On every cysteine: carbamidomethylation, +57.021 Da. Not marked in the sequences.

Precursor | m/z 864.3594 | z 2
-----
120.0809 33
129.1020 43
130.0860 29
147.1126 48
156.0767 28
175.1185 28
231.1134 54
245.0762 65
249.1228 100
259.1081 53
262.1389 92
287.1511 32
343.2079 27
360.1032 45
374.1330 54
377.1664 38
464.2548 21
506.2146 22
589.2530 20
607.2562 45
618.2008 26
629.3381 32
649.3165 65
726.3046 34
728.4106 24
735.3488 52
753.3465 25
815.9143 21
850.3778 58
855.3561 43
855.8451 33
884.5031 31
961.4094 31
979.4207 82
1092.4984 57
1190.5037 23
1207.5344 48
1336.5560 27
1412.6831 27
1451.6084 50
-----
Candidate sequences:
1. EFDEDLEDKTEN(deam)DK: 99%
Theoretical neutral mass: 1726.7057 Da | Explained intensity: 75% | Cleavages seen: 12 of 13 | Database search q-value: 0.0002 | Source protein: Neuronal-specific septin-3 (Septin3, Q9Z1S5) | Location: 240-253 | Organism: Mus musculus | Neutral mass: 1726.704 Da | Stretches of unproven order: E1-F2
Annotated peaks: 249.1228 is a2 | 262.1389 is y2 | 979.4207 is y8 | 245.0762 is internal DE | 850.3778 is y7 | 1092.4984 is y9 | 374.1330 is b3-H2O | 259.1081 is b2-H2O | 735.3488 is y6 | 1451.6084 is y12 | 1207.5344 is y10 | 147.1126 is y1 | 607.2562 is y5 | 360.1032 is internal DED | 855.3561 is prec-H2O++ | 129.1020 is y1-H2O | 377.1664 is y3 | 726.3046 is y12++ | 120.0809 is imm F | 855.8451 is prec-NH3++ | 961.4094 is y8-H2O | 130.0860 is y1-NH3 | 1336.5560 is y11 | 618.2008 is b5-H2O | 1190.5037 is y10-NH3 | 506.2146 is y4 | 589.2530 is y5-H2O

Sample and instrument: Sample organism: Mus musculus. The sample: genotype: wild type. Enzyme used for proteolysis: trypsin. Peptides were fragmented with HCD and the spectra were recorded on Q Exactive Plus.